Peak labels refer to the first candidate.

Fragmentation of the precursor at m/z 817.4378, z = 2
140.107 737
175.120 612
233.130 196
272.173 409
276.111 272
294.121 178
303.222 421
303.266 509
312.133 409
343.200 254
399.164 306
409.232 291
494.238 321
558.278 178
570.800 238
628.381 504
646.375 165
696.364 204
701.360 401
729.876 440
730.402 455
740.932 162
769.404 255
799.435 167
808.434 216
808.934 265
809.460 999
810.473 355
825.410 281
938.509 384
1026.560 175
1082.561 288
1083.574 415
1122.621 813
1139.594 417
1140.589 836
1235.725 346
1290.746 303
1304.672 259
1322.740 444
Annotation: y7 (809.460), y9 (1122.621), y1 (175.120), y12 2+ (730.402), y11 (1322.740), b3 (312.133), y8 (938.509), y10 (1235.725), b5-H2O (494.238), b4 (399.164), b7 (825.410), parent-NH3 2+ (808.934), b12-H2O (1304.672), parent-H2O 2+ (808.434), b6 (696.364), b3-H2O (294.121)
Rank 1: SSHSIK[+56.0262]EPVSTLHR
Confidence: highly likely, 90%
Elemental formula: C70H116N22O23 | Mass error: +1.6 ppm | Backbone bonds with an ion: 7 of 13 | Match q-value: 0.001 | From protein: Pleckstrin homology domain-containing family A member 3 (PLEKHA3, Q9HB20) | Location: 221-234 | Precursor neutral mass: 1632.861 Da

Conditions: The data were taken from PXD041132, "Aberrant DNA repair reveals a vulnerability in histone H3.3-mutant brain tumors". Taxonomy: Homo sapiens. Sample conditions: strain: U2OS; material: cells (histone gel bands from total extract). Protease: trypsin. Mass spectrometer: Q Exactive HF. Fragmentation method: HCD.